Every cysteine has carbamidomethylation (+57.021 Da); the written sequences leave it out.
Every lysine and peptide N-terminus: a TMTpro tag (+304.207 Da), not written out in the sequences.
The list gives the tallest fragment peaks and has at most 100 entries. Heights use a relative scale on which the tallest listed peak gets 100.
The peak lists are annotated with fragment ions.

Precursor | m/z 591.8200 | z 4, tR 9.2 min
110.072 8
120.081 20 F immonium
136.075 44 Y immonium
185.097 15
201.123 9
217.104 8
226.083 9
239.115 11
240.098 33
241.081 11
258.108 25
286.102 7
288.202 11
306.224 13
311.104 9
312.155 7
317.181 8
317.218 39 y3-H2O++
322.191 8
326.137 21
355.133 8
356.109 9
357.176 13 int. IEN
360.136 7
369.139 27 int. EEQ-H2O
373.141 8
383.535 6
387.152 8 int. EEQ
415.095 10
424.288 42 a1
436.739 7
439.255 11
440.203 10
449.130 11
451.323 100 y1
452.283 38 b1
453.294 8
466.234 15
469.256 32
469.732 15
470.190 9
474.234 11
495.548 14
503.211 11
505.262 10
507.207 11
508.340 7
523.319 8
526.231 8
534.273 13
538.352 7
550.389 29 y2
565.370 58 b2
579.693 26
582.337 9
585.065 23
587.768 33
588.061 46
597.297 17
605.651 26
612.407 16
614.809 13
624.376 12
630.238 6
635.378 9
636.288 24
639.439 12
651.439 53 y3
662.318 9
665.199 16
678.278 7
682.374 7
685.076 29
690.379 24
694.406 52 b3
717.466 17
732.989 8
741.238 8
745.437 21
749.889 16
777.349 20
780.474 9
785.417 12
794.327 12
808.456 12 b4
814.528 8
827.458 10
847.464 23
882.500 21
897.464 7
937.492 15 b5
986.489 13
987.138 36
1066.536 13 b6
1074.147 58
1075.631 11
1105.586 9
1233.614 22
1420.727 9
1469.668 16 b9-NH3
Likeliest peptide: FIENEEQEYVQTVK (prob. 0.99)
Modified residues: only the fixed ones
Error: +0.1 ppm
Source protein: Annexin A1 (ANXA1, P04083)
Cleavage: one end was not made by the enzyme

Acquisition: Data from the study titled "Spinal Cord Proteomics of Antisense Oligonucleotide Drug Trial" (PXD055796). The analysed material came from Homo sapiens. Proteins were proteolysed with trypsin. Which instrument and fragmentation? Orbitrap Astral and HCD.